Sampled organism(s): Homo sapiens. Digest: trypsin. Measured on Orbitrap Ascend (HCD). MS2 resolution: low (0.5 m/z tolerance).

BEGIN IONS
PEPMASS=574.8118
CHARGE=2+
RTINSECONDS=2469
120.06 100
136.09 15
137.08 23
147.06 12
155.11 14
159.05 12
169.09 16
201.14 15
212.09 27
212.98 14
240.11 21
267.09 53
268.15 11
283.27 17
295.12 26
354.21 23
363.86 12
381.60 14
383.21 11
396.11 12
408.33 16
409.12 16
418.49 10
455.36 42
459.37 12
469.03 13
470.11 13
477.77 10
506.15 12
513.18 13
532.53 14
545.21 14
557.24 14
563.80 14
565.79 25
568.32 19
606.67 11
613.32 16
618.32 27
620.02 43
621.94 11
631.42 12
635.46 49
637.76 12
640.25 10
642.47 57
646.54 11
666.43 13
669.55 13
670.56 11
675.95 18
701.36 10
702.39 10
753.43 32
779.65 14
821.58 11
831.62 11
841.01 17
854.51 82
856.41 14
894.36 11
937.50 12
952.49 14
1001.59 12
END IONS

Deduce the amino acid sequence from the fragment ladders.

Neutral precursor mass: 1147.609 Da, from m/z 574.8118 at charge 2+.

y series, C-terminal residue first, counted from water plus a proton (19.018):
y(n) 155.11: +136.09 = residues left unassigned
y(n) 212.09: +56.98 = G
y(n) 283.27: +71.18 = A
y(n) 354.21: +70.94 = A
y(n) 455.36: +101.15 = T
y(n) 568.32: +112.96 = L/I
y(n) 753.43: +185.11 = a gap (could be A + N, or G + K/Q, in either order)
y(n) 854.51: +101.08 = T
y(n) 1001.59: +147.08 = F
Final y -> MH+: 147.03 = F

b series, read from the N-terminus, starting from a proton (1.007):
b2 295.12: +294.11 = a gap (could be F + F, or F + M(+15.99), or M + Y, or M(+15.99) + M(+15.99), in either order)
b3 396.11: +100.99 = T
b(n) 937.50: +541.39 = residues left unassigned
How far from the last b ion to MH+ minus water? 193.11 = residues left unassigned

Combined: FFT(185.11 Da)LTAAG(136.09 Da). These steps give only the mass of each gap. L stands for leucine or isoleucine, which have the same mass.

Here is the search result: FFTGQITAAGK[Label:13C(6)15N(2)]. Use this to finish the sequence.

The gap of 185.11 is GQ, calculated 185.080.
The gap of 136.09 is K[Label:13C(6)15N(2)], calculated 136.109.
Total: 1147.612 Da calculated, 1147.609 Da from the precursor.

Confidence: 0.99
Assignments: 155.11 = y1, 212.09 = y2, 283.27 = y3, 354.21 = y4, 455.36 = y5, 568.32 = y6, 753.43 = y8, 854.51 = y9, 1001.59 = y10, 295.12 = b2, 396.11 = b3, 937.50 = b9, 137.08 = y1-H2O, 267.09 = a2, 565.79 = precursor-H2O++